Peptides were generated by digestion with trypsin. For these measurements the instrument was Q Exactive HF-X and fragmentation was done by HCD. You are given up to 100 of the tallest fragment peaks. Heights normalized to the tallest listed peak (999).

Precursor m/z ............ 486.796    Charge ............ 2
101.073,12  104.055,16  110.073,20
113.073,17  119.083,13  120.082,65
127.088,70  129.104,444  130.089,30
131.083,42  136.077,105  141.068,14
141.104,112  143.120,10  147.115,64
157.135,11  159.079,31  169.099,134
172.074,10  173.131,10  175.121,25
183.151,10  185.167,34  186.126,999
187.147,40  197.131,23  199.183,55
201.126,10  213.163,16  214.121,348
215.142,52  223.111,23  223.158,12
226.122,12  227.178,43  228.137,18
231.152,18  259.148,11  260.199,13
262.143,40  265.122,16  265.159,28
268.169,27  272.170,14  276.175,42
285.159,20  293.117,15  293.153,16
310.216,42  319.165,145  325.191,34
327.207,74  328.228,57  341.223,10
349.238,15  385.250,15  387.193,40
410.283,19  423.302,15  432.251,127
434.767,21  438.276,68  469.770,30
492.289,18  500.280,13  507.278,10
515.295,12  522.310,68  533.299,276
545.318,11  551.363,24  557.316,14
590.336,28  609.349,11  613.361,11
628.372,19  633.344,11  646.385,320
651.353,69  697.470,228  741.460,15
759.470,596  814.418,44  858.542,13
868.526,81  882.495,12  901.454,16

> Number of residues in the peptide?
9 residues in total.

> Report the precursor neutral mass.
971.577 Da, the result of (m/z minus 1.00728) times 2.

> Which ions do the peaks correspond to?
  129.104 y1-H2O
  130.089 y1-NH3
  147.115 y1
  185.167 VI-CO internal
  186.126 a2
  187.147 IT-CO internal
  197.131 IT-H2O internal
  199.183 II-CO internal
  213.163 VI internal
  214.121 b2
  215.142 IT internal
  227.178 II internal
  262.143 y2
  310.216 IIT-H2O internal
  319.165 y3
  327.207 b3
  328.228 IIT internal
  385.250 ITLG internal
  387.193 TLGD internal
  432.251 y4
  533.299 y5
  628.372 y6-H2O
  646.385 y6
  741.460 y7-H2O
  759.470 y7
  858.542 y8

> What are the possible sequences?
NVIITLGDK
Probability: 0.99